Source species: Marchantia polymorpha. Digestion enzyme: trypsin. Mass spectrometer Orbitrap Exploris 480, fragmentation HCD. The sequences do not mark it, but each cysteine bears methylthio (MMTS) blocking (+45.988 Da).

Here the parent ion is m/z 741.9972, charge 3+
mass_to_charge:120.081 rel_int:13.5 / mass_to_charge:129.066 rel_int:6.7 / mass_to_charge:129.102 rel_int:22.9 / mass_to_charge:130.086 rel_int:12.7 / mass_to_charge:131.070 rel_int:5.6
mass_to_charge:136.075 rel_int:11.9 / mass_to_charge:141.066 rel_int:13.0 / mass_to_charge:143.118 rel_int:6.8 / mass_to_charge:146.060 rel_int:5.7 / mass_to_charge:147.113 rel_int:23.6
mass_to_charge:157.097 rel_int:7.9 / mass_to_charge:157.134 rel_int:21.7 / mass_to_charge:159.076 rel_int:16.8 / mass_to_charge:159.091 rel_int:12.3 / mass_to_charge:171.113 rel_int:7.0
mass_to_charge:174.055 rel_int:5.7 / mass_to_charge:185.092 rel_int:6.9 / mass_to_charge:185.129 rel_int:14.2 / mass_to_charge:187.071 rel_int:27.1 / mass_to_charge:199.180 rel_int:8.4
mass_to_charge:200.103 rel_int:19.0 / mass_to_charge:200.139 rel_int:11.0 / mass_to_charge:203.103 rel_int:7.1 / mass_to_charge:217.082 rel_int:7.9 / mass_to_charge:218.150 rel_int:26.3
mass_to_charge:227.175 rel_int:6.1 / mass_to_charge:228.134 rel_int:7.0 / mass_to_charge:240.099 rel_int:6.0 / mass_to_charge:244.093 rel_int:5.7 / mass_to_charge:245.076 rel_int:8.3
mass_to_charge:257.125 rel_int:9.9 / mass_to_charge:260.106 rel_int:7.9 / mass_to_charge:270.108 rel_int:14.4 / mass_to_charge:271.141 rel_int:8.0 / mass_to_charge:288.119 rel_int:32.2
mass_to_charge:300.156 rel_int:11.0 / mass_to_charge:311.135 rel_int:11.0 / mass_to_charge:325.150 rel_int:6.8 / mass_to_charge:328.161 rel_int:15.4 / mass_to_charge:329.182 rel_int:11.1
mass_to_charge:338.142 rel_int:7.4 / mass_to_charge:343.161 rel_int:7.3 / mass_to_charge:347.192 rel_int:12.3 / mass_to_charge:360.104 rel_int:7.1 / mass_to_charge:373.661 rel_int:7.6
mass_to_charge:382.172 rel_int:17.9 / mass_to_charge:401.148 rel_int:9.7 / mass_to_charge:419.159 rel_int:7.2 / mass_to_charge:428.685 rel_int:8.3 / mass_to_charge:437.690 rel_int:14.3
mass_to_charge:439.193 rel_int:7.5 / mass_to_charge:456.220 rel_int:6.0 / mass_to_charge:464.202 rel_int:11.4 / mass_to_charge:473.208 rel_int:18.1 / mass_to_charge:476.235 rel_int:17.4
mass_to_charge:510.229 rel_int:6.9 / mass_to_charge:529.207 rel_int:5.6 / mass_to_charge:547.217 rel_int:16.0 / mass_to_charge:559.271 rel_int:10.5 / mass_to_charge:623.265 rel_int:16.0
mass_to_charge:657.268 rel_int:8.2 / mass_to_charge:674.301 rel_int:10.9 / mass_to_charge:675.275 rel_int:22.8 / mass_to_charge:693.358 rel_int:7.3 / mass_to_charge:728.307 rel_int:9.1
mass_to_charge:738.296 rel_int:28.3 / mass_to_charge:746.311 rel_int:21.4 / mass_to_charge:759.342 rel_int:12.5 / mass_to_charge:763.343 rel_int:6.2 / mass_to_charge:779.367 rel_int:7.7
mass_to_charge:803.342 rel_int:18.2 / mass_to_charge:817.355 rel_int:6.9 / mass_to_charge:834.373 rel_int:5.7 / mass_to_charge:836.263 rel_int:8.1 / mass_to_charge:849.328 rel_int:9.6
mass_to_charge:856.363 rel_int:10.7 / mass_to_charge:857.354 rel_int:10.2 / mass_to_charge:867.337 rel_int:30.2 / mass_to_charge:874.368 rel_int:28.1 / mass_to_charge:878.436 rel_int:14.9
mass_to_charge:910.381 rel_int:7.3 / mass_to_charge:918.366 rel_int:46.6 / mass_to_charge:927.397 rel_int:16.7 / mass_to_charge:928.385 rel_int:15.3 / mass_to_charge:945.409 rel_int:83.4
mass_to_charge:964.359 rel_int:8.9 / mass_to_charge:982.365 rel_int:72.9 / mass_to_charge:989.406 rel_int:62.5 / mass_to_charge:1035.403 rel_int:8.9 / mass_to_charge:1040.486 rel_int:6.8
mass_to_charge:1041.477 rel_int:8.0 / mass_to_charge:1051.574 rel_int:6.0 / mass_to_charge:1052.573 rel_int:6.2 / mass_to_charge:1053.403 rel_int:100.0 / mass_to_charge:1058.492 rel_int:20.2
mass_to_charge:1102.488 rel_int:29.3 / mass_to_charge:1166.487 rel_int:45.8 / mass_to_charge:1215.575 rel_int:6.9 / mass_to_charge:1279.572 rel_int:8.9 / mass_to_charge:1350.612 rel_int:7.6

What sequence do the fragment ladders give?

The neutral mass of the precursor (m/z 741.9972, 3+) is 2222.970 Da.

The y series goes from the C-terminus, and its starting value is water plus a proton (19.018):
y1 147.113: +128.095 = K
y2 218.150: +71.037 = A
y3 347.192: +129.042 = E
y4 476.235: +129.043 = E
y5 623.265: +147.030 = M(+15.99)
y6 738.296: +115.031 = D
y7 867.337: +129.041 = E
y8 982.365: +115.028 = D
y9 1053.403: +71.038 = A
y10 1166.487: +113.084 = L/I
y11 1279.572: +113.085 = L/I
y12 1350.612: +71.040 = A
Intact peptide (MH+) less the final y ion: 873.37 = a gap of unknown composition

The b-ion series, read from the N-terminus, with a start of 1.007 (one proton):
b ion 187.071: +186.064 = a gap that may be W, or A + D, or E + G (this step gives no order)
b ion 288.119: +101.048 = T
b ion 419.159: +131.040 = M
b ion 547.217: +128.058 = Q
b ion 675.275: +128.058 = Q
b ion 746.311: +71.036 = A
b ion 874.368: +128.057 = Q
b ion 945.409: +71.041 = A
b ion 1058.492: +113.083 = L/I

What the steps support is {186.064}TMQQAQALLADEDM(+15.99)EEAK; they leave the rest open. I and L are not distinguished.

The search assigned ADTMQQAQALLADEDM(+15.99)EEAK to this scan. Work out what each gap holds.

186.064 Da is AD, whose residues add up to 186.064.
Total: 2222.967 Da calculated, 2222.970 Da from the precursor.

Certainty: firm
What each peak is: 1053.40 (y9); 945.41 (b9); 982.37 (y8); 989.41 (y9-64); 918.37 (y8-64); 1166.49 (y10); 288.12 (b3); 867.34 (y7); 1102.49 (y10-64); 738.30 (y6); 874.37 (b8); 187.07 (b2); 218.15 (y2); 147.11 (y1); 129.10 (y1-18); 675.28 (b6); 157.13 (int(AL-28)); 746.31 (b7); 1058.49 (b10); 200.10 (int(QA)); 803.34 (y7-64); 476.24 (y4); 159.08 (a2); 927.40 (b9-18); 547.22 (b5); 623.27 (y5); 328.16 (int(QQA)); 928.39 (b9-17); 270.11 (b3-18); 185.13 (int(AL)); 130.09 (y1-17); 347.19 (y3); 329.18 (y3-18); 200.14 (y2-18); 300.16 (int(LAD)); 674.30 (y6-64); 856.36 (b8-18); 559.27 (y5-64); 257.13 (int(QQ)); 401.15 (b4-18); 849.33 (y7-18); 728.31 (b7-18); 964.36 (y8-18); 1279.57 (y11); 199.18 (int(LL-28)); 245.08 (int(DE)); 657.27 (b6-18); 271.14 (int(AQA)); 217.08 (int(DT)); 260.11 (int(MQ)); 1350.61 (y12); 419.16 (b4); 360.10 (int(DED)); 1215.58 (y11-64); 1040.49 (b10-18); 227.18 (int(LL)); 456.22 (int(QQAQ)); 529.21 (b5-18)